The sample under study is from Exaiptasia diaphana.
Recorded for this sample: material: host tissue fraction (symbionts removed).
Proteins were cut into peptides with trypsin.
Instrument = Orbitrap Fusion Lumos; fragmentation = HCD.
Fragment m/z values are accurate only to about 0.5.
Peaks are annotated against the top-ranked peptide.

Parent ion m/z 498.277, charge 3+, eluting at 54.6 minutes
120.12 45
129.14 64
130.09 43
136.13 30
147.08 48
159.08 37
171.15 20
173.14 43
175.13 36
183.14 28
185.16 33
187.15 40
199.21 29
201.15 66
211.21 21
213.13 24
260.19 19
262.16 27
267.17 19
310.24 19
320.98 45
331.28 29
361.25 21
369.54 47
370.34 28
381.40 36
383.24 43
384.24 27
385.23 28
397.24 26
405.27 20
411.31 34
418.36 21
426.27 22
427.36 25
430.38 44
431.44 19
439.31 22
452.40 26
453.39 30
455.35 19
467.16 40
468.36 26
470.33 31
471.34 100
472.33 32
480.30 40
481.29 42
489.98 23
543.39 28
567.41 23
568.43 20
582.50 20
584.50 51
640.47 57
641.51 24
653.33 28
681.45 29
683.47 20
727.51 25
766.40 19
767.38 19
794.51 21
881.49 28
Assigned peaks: 147.08 = y1+ +K, 260.19 = y2+ +L, 331.28 = y3+ +A, 430.38 = y4+ +V, 543.39 = y5+ +L, 640.47 = y6+ +P, 320.98 = y6++, 727.51 = y7+ +S, 582.50 = y10++ +HWL, 201.15 = b2+ +AE, 467.16 = b4+ +EH, 653.33 = b5+ +W, 766.40 = b6+ +L, 427.36 = b7++ +S, 129.14 = y1-H2O+, 183.14 = b2-H2O+, 418.36 = b7-H2O++, 173.14 = a2+, 159.08 = imm. W, 641.51 = y6+ 13C
Best candidate: AEEHWLSPLVALK
ID confidence: 0.99
Alternatives: n/a
Mods: none
Chemical formula: C70H109N17O19
Share of listed intensity explained: 35%
Bonds covered: 11 of 12
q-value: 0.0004
Protein: Sodium/potassium-transporting ATPase subunit beta (A0A913XFG6)
Taxon: Exaiptasia diaphana
Precursor neutral mass: 1491.809 Da